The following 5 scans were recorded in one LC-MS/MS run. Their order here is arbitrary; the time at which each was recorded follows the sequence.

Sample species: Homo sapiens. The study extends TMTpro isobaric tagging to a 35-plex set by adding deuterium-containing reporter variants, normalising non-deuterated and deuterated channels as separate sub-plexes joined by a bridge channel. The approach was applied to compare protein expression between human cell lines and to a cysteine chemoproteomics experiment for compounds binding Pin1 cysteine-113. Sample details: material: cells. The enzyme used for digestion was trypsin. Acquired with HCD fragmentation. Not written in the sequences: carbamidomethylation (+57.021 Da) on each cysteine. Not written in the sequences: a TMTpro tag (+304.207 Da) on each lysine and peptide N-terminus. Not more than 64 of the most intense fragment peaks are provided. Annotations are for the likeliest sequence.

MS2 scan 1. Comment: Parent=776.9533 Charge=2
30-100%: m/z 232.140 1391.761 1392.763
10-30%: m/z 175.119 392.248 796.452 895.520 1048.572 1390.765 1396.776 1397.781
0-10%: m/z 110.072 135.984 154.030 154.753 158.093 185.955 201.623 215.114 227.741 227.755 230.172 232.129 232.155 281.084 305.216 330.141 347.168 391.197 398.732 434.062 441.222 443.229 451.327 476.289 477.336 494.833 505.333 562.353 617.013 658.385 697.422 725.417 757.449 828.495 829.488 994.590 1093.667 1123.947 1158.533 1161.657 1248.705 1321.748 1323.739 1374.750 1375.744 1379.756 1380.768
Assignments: 175.12 y1 | 232.14 y2 | 347.17 y3 | 658.39 y6 | 757.45 y7 | 828.50 y8 | 1048.57 y10 | 1161.66 y11 | 392.25 b1 | 505.33 b2 | 562.35 b3 | 725.42 b4 | 796.45 b5 | 895.52 b6 | 994.59 b7 | 1093.67 b8 | 1321.75 b10 | 158.09 y1-17 | 215.11 y2-17 | 330.14 y3-17 | 443.23 y4-17 | 477.34 a2 | 697.42 a4 | 391.20 int. GYAV | 305.22 whole tag
Assignment: SLGYAVVVIDGR (99%)
RT (min): 65.1

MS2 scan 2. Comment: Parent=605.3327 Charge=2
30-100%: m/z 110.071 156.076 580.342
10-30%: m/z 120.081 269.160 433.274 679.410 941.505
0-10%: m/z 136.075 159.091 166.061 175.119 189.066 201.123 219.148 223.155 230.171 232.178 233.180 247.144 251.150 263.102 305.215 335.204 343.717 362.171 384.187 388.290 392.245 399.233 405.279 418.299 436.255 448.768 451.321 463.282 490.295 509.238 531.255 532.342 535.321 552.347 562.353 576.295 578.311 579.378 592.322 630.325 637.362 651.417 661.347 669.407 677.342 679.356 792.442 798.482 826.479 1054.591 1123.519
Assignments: 156.08 y1 | 269.16 y2 | 384.19 y3 | 531.26 y4 | 630.33 y5 | 433.27 b1 | 580.34 b2 | 679.41 b3 | 826.48 b4 | 941.51 b5 | 1054.59 b6 | 251.15 y2-18 | 405.28 a1 | 552.35 a2 | 651.42 a3 | 798.48 a4 | 219.15 int. FV-28 | 247.14 int. FV | 263.10 int. FD | 362.17 int. VFD | 509.24 int. FVFD | 110.07 imm. H | 120.08 imm. F | 305.22 whole tag
Assignment: QFVFDLH (85%) or QFVFDIH (10%)
Mass alone cannot separate the I and L versions.
RT (min): 62.8

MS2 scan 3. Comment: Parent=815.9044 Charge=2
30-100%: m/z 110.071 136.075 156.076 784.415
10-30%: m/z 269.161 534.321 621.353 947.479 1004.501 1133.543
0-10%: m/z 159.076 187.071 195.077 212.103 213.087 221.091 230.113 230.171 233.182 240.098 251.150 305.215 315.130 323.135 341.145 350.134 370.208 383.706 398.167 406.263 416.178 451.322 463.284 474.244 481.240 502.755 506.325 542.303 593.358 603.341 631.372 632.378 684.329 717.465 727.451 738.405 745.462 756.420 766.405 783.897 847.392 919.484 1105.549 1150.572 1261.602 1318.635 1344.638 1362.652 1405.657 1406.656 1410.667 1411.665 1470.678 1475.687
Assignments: 156.08 y1 | 269.16 y2 | 370.21 y3 | 684.33 y6 | 847.39 y7 | 406.26 b1 | 463.28 b2 | 534.32 b3 | 621.35 b4 | 784.42 b5 | 947.48 b6 | 1004.50 b7 | 1133.54 b8 | 1261.60 b9 | 1362.65 b10 | 251.15 y2-18 | 481.24 y4-17 | 603.34 b4-18 | 766.41 b5-18 | 1344.64 b10-18 | 506.33 a3 | 593.36 a4 | 756.42 a5 | 919.48 a6 | 1105.55 a8 | 159.08 int. AS | 187.07 int. GE | 212.10 int. QT-18 | 221.09 int. YG | 230.11 int. QT | 315.13 int. GEQ | 350.13 int. YGE | 416.18 int. GEQT | 110.07 imm. H | 136.08 imm. Y | 305.22 whole tag
Assignment: TGASYYGEQTLH (99%)
RT (min): 22.0

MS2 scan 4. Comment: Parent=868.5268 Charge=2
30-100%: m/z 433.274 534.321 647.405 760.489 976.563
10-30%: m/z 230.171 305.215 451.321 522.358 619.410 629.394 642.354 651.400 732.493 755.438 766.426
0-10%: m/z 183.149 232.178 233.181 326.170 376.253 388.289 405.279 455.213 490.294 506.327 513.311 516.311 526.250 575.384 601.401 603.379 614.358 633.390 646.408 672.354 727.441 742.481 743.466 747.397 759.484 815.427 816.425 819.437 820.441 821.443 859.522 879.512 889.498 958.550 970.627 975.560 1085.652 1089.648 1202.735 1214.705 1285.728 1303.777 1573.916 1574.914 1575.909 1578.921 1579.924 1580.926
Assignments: 451.32 y1 | 522.36 y2 | 651.40 y3 | 766.43 y4 | 879.51 y5 | 976.56 y6 | 1089.65 y7 | 1202.74 y8 | 1303.78 y9 | 433.27 b1 | 534.32 b2 | 647.41 b3 | 760.49 b4 | 970.63 b6 | 1085.65 b7 | 1214.71 b8 | 1285.73 b9 | 633.39 y3-18 | 958.55 y6-18 | 516.31 b2-18 | 629.39 b3-18 | 742.48 b4-18 | 743.47 b4-17 | 405.28 a1 | 506.33 a2 | 619.41 a3 | 732.49 a4 | 859.52 prec-18^2 | 326.17 int. PID | 455.21 int. PIDE | 526.25 int. PIDEA | 305.22 whole tag
Assignment: QTLIPIDEAK (99%)
RT (min): 58.0

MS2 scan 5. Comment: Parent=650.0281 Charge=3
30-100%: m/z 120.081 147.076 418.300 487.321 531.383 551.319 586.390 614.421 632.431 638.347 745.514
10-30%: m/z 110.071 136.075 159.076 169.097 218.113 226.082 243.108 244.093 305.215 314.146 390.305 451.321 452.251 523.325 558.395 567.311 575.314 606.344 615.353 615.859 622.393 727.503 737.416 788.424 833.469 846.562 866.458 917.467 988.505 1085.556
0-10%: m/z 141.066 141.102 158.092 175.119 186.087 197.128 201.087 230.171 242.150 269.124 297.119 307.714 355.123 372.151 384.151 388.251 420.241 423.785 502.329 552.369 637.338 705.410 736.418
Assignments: 147.08 y1 | 218.11 y2 | 418.30 b1 | 531.38 b2 | 632.43 b3 | 745.51 b4 | 846.56 b5 | 201.09 y2-17 | 314.15 y3-18 | 614.42 b3-18 | 727.50 b4-18 | 390.31 a1 | 372.15 int. QDQ | 305.22 whole tag
Assignment: IITITGTQDQIQNAQ (99%)
RT (min): 62.7